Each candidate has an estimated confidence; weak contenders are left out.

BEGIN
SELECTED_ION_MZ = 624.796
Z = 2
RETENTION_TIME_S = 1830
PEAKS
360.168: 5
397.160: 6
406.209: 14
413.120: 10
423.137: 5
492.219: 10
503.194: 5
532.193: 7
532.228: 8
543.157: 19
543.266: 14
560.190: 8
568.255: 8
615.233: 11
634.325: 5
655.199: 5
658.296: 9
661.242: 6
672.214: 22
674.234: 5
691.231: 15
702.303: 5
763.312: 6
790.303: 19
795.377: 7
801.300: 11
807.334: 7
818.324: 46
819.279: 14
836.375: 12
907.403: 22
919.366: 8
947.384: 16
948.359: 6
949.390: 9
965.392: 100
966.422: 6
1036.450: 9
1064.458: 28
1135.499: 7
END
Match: LAVFC(+57.02)DHMQK
Match probability: 0.99
Also possible: none close
Modifications: carbamidomethylation on C5
Monoisotopic mass: 1247.5791 Da
Intensity explained: 52%
Backbone bonds with an ion: 7 of 9
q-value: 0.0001
From protein: Complement C1q subcomponent subunit C (c1qc, A0A5Q2UA66)
Position in protein: 186-195
Precursor neutral mass: 1247.577 Da
Matched peaks: y3 +MQK at 406.209 | y4 +H at 543.266 | y5 +D at 658.296 | y6 +C(+57.02) at 818.324 | y7 +F at 965.392 | y8 +V at 1064.458 | y9 +A at 1135.499 | y9++ at 568.255 | y6-NH3 at 801.300 | y7-H2O at 947.384 | y7-NH3 at 948.359 | internal C(+57.02)DH at 413.120 | internal FC(+57.02)DH at 560.190

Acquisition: The proteins underwent trypsin digestion. The instrument was timsTOF Pro.